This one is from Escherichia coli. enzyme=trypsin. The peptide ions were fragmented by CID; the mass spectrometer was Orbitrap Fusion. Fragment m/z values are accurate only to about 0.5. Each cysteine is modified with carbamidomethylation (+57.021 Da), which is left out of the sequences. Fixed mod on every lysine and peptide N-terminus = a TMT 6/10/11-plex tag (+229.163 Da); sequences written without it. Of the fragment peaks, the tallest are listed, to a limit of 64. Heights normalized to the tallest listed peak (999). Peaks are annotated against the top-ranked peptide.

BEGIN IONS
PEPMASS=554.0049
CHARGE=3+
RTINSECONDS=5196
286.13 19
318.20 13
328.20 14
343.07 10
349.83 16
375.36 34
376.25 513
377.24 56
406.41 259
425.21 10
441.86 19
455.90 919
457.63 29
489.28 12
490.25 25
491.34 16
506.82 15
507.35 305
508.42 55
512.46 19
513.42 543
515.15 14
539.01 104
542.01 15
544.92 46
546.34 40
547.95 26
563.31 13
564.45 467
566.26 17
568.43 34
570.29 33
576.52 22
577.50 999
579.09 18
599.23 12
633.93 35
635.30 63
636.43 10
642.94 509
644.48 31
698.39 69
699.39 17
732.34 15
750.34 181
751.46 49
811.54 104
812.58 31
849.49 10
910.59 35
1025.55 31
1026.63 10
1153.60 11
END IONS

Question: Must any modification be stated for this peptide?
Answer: No, none to report.

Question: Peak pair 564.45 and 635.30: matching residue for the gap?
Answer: Subtraction gives 70.85, which matches the residue mass of alanine (A) (71.04).

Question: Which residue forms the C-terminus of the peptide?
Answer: K = lysine.

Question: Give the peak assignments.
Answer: y1+ at 376.25 | y1+ iso1 at 377.24 | b5++ at 406.41 | b6++ at 455.90 | y2-NH3+ at 490.25 | y2+ at 507.35 | y2+ iso1 at 508.42 | b7++ at 513.42 | precursor-H2O+++ at 547.95 | y3+ at 564.45 | b9-H2O++ at 568.43 | b3+ at 570.29 | b9++ at 577.50 | b10-H2O++ at 633.93 | y4+ at 635.30 | y4+ iso1 at 636.43 | b10++ at 642.94 | b4+ at 698.39 | b4+ iso1 at 699.39 | y5+ at 750.34 | y5+ iso1 at 751.46 | b5+ at 811.54 | b5+ iso1 at 812.58 | b6+ at 910.59 | b7+ at 1025.55 | b7+ iso1 at 1026.63 | b9+ at 1153.60

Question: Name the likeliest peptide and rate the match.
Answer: NIIQLVDAGMK
Estimated probability: 0.99